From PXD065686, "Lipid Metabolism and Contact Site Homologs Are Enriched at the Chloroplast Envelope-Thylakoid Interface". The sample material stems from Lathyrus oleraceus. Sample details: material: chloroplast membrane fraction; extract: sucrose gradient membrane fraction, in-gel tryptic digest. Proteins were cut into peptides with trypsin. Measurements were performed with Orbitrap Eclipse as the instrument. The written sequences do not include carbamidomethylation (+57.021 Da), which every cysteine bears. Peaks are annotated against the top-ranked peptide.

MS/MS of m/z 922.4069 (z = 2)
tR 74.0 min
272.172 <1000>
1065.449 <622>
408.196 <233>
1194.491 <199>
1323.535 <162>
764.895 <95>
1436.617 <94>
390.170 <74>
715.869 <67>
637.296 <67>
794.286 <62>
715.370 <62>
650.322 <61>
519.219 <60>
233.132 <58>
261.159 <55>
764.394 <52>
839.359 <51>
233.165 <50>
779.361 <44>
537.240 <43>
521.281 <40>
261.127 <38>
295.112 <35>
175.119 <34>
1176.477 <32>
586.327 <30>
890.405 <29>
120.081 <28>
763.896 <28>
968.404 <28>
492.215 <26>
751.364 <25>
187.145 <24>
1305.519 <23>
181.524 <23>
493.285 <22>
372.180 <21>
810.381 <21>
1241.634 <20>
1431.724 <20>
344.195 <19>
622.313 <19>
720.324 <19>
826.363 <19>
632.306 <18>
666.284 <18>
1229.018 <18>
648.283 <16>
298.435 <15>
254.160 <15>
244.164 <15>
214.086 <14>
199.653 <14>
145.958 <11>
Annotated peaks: [(175.119, "y1"), (272.172, "y2"), (637.296, "y5"), (839.359, "y7"), (968.404, "y8"), (1065.449, "y9"), (1194.491, "y10"), (1323.535, "y11"), (1436.617, "y12"), (261.159, "b2"), (408.196, "b3"), (521.281, "b4"), (650.322, "b5"), (779.361, "b6"), (254.160, "y2-H2O"), (1176.477, "y10-H2O"), (1305.519, "y11-H2O"), (344.195, "b3-CH4SO"), (586.327, "b5-CH4SO"), (632.306, "b5-H2O"), (715.370, "b6-CH4SO"), (233.165, "a2"), (493.285, "a4"), (890.405, "precursor-CH4SO++"), (233.132, "M(ox)L-CO internal"), (261.127, "M(ox)L internal"), (295.112, "FM(ox) internal"), (372.180, "LEE internal"), (390.170, "M(ox)LE internal"), (537.240, "FM(ox)LE internal"), (120.081, "imm. F")]
Likeliest peptide: LFM(ox)LEEPESDSYDPR, probability 0.99
Chemical formula: C80H118N18O30S
Explained intensity: 82%
Cleavages seen: 10 of 14
Protein: Zinc metalloprotease egy1 (KIW84_032921, A0A9D5B2Z6)
Observed mass: 1842.799 Da